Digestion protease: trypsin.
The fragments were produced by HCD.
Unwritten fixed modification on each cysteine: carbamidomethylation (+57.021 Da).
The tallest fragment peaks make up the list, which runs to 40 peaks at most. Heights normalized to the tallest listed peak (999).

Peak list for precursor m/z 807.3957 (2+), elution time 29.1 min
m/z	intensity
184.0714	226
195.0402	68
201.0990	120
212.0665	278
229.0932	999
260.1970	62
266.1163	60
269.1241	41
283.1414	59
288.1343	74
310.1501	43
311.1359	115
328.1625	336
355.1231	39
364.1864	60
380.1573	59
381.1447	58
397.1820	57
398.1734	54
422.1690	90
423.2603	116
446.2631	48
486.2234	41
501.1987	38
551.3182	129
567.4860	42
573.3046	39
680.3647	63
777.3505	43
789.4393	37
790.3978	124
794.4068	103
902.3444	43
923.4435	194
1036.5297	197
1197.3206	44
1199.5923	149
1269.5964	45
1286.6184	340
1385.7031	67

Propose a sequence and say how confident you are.
NNVSYLENEQYLK - 0.99

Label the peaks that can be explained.
260.1970 is y(2), 423.2603 is y(3), 551.3182 is y(4), 680.3647 is y(5), 794.4068 is y(6), 923.4435 is y(7), 1036.5297 is y(8), 1199.5923 is y(9), 1286.6184 is y(10), 1385.7031 is y(11), 229.0932 is b(2), 328.1625 is b(3), 1269.5964 is y(10)-NH3, 212.0665 is b(2)-NH3, 310.1501 is b(3)-H2O, 311.1359 is b(3)-NH3, 397.1820 is b(4)-H2O, 398.1734 is b(4)-NH3, 201.0990 is a(2), 364.1864 is internal SYL, 486.2234 is internal LENE